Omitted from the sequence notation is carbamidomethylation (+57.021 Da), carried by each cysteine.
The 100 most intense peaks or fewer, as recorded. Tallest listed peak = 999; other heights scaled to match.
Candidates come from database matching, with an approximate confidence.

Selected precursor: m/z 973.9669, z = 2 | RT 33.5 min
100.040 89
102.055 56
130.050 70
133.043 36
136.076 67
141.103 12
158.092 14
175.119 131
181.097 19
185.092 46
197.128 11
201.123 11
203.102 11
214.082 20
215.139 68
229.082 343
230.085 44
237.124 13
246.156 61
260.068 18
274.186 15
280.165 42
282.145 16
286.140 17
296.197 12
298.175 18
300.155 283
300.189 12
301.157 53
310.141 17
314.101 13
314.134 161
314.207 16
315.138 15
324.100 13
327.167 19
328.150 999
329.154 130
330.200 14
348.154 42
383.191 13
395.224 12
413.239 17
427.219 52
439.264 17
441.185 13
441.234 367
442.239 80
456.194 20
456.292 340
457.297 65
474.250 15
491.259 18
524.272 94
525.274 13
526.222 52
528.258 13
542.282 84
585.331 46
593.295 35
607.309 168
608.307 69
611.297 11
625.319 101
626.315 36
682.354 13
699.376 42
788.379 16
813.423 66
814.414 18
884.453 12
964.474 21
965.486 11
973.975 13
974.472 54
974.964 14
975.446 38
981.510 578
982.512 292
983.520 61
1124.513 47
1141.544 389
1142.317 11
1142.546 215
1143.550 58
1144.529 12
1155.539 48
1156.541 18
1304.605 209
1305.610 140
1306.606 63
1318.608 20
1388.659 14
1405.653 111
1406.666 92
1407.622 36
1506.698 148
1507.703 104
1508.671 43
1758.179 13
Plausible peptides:
- (ac)-GEVITTYCPANNEPIAR (firm)
Elemental formula: C83H131N23O29S
Theoretical neutral mass: 1945.9204 Da
Error: -0.6 ppm
From protein: Alpha-aminoadipic semialdehyde dehydrogenase (ALDH7A1, P49419)
Organism: Homo sapiens
Order not fixed by the main ion series: P14-I15
Explained peaks: 100.040 = b1 | 102.055 = immonium E | 133.043 = immonium C(cam) | 136.076 = immonium Y | 158.092 = y1-NH3 | 175.119 = y1 | 185.092 = internal TT-H2O | 197.128 = internal IT-H2O | 203.102 = internal TT | 215.139 = internal IT | 229.082 = b2 | 230.085 = b2 13C | 246.156 = y2 | 296.197 = internal VIT-H2O | 300.155 = a3 | 301.157 = a3 13C | 310.141 = b3-H2O | 314.207 = internal VIT | 324.100 = internal YC | 328.150 = b3 | 329.154 = b3 13C | 413.239 = a4 | 439.264 = y4-NH3 | 441.234 = b4 | 442.239 = b4 13C | 456.292 = y4 | 457.297 = y4 13C | 491.259 = y9++ | 524.272 = b5-H2O | 525.274 = b5-H2O 13C | 526.222 = internal PANNE | 542.282 = b5 | 585.331 = y5 | 625.319 = b6-H2O | 682.354 = y6-NH3 | 699.376 = y6 | 788.379 = b7-H2O | 813.423 = y7 | 884.453 = y8 | 981.510 = y9 | 982.512 = y9 13C | 983.520 = y9 13C2 | 1124.513 = y10-NH3 | 1141.544 = y10 | 1142.546 = y10 13C | 1143.550 = y10 13C2 | 1304.605 = y11 | 1305.610 = y11 13C | 1306.606 = y11 13C2 | 1405.653 = y12 | 1406.666 = y12 13C | 1506.698 = y13 | 1507.703 = y13 13C

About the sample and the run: Species of origin: Homo sapiens. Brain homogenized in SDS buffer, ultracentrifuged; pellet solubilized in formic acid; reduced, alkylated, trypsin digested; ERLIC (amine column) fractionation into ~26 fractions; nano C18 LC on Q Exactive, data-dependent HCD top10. Sample conditions: run type: fraction series; material: post-mortem brain tissue; clinical group: dementia; fraction: ERLIC fraction 11. Protease for the digest: trypsin. Fragmentation by HCD.